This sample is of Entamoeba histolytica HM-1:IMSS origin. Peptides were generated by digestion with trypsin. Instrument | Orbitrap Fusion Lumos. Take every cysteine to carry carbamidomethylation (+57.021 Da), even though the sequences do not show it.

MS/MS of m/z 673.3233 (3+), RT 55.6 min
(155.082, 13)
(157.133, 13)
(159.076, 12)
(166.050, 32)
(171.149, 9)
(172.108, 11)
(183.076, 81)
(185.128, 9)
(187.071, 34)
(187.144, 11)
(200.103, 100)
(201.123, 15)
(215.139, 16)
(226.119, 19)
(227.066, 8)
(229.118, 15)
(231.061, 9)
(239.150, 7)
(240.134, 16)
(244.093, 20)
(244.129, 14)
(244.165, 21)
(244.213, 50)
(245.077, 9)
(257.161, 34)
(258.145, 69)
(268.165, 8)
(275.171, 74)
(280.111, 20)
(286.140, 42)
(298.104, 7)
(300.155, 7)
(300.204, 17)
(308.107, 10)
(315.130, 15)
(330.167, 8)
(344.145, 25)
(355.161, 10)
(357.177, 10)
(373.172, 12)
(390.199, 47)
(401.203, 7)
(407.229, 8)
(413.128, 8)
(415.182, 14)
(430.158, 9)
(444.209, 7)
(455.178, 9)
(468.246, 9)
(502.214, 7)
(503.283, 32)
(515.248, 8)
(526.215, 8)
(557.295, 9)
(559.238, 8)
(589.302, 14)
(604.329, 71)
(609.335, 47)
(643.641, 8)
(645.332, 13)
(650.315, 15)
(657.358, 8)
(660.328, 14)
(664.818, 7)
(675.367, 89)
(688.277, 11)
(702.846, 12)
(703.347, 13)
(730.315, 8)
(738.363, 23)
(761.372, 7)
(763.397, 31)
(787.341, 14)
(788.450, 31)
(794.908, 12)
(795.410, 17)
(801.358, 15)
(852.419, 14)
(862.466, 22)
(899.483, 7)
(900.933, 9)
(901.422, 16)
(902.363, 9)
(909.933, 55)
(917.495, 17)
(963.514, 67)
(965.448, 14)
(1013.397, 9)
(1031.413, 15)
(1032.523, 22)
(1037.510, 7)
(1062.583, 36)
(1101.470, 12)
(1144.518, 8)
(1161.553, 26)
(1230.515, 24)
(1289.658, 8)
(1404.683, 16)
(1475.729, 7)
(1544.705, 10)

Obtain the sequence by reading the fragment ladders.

The precursor is at m/z 673.3233, its charge is 3+, and its neutral mass is 2016.948 Da.

From a start of water plus a proton (19.018), the y ions read from the C-terminal end:
y2 275.171: +256.153 = maybe K + Q; order not shown
y3 390.199: +115.028 = D
y4 503.283: +113.084 = L/I
y5 604.329: +101.046 = T
y6 675.367: +71.038 = A
y7 788.450: +113.083 = L/I
y8 917.495: +129.045 = E
y9 1032.523: +115.028 = D
y10 1161.553: +129.030 = E
y11 1289.658: +128.105 = K
y12 1404.683: +115.025 = D
y13 1475.729: +71.046 = A
Mass difference, last y ion to MH+: 542.23 = unidentified residues

b series from the N-terminal end, starting value H+ (1.007):
b2 200.103: +199.096 = maybe A + Q; order not shown
b3 315.130: +115.027 = D
b4 430.158: +115.028 = D
b(n) 1101.470: +671.312 = unidentified residues
b(n) 1230.515: +129.045 = E

From b 430.158, y 1475.729 and the neutral mass: 113.08 = L/I

Result: (199.096 Da)DDLADKEDELATLD(256.153 Da), incomplete where a mass is shown. L is written for L/I.

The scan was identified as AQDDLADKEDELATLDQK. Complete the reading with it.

199.096: AQ, 199.096 by calculation
256.153: QK, 256.154 by calculation
Whole peptide: calculated 2016.949 Da, measured 2016.948.

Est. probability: 99%
Ions assigned:
275.171: y2
390.199: y3
503.283: y4
604.329: y5
675.367: y6
788.450: y7
917.495: y8
1032.523: y9
1161.553: y10
1289.658: y11
645.332: y11^2
1404.683: y12
702.846: y12^2
1475.729: y13
738.363: y13^2
794.908: y14^2
852.419: y15^2
909.933: y16^2
200.103: b2
315.130: b3
430.158: b4
1101.470: b10
1230.515: b11
257.161: y2-H2O
258.145: y2-NH3
373.172: y3-NH3
657.358: y6-H2O
899.483: y8-H2O
900.933: y16-H2O^2
901.422: y16-NH3^2
965.448: y17-NH3^2
183.076: b2-NH3
298.104: b3-NH3
413.128: b4-NH3
526.215: b5-NH3
172.108: a2
157.133: int LA-CO
159.076: int AD-CO
185.128: int LA
187.071: int AD
187.144: int TL-CO
201.123: int DL-CO
215.139: int TL
227.066: int ED-H2O
229.118: int DL
231.061: int DD
244.093: int QD
244.129: int DK
245.077: int ED
300.155: int DLA
330.167: int TLD
344.145: int DDL
357.177: int LDQ
401.203: int ATLD
415.182: int DDLA
444.209: int ADKE
502.214: int KEDE
703.347: y12^2+i
795.410: y14^2+i